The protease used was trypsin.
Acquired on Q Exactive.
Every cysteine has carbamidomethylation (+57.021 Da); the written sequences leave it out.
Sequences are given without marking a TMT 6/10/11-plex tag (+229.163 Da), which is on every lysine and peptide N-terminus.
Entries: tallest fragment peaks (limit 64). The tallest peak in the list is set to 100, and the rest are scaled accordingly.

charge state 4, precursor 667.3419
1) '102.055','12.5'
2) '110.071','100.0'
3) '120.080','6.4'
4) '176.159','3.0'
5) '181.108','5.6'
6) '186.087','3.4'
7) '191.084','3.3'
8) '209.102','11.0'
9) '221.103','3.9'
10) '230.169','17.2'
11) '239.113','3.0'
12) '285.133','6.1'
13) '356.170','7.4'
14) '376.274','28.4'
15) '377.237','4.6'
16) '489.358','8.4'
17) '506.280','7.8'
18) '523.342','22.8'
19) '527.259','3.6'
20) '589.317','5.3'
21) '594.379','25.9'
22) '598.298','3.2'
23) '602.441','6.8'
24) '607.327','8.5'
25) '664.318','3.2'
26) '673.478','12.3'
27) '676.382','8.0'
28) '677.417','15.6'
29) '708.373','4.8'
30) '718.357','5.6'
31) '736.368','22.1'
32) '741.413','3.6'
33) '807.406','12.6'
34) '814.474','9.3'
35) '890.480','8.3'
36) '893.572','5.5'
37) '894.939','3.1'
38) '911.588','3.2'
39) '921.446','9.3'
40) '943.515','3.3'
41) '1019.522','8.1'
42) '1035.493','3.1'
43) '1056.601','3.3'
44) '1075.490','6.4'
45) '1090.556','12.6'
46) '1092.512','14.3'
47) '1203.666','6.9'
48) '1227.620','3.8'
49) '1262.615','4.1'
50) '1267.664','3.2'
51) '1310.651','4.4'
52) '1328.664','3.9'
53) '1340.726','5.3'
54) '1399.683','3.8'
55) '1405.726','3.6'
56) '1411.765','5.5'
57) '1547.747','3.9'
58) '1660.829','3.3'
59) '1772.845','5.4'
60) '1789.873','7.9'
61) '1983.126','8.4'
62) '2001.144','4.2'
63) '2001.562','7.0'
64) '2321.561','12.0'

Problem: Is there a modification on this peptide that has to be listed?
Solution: Yes, modified as follows: oxidation on M16.

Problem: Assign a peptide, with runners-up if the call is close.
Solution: FETEANNGVAHFLEHM(ox)AFK
Probability correct: 0.99

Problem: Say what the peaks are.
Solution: {"y1": 376.274, "y2": 523.342, "y3": 594.379, "y4": 741.413, "y8": 1267.664, "b1": 377.237, "b2": 506.280, "b3": 607.327, "b4": 736.368, "b5": 807.406, "b6": 921.446, "b7": 1035.493, "b8": 1092.512, "b10": 1262.615, "b11": 1399.683, "b14++": 894.939, "y4-CH4SO": 677.417, "y5-CH4SO": 814.474, "y6-CH4SO": 943.515, "y7-CH4SO": 1056.601, "y8-CH4SO": 1203.666, "y9-CH4SO": 1340.726, "y10-CH4SO": 1411.765, "b3-H2O": 589.317, "b4-H2O": 718.357, "b8-NH3": 1075.490, "a4": 708.373, "internal AH-CO": 181.108, "internal AN": 186.087, "internal AH": 209.102, "internal HF": 285.133, "internal AHF": 356.170, "internal HFLE": 527.259, "imm(E)": 102.055, "imm(H)": 110.071, "imm(F)": 120.080, "whole tag": 230.169}

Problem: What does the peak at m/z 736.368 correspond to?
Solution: Peak at m/z 736.368, assigned b4: the first 4 residues (FETE), charge 1+.

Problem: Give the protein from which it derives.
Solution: Mitochondrial-processing peptidase subunit beta (NEMVEDRAFT_v1g168160, A7S9Y6), residues 88 to 106.

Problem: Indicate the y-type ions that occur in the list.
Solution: y1, y2, y3, y4 and y8.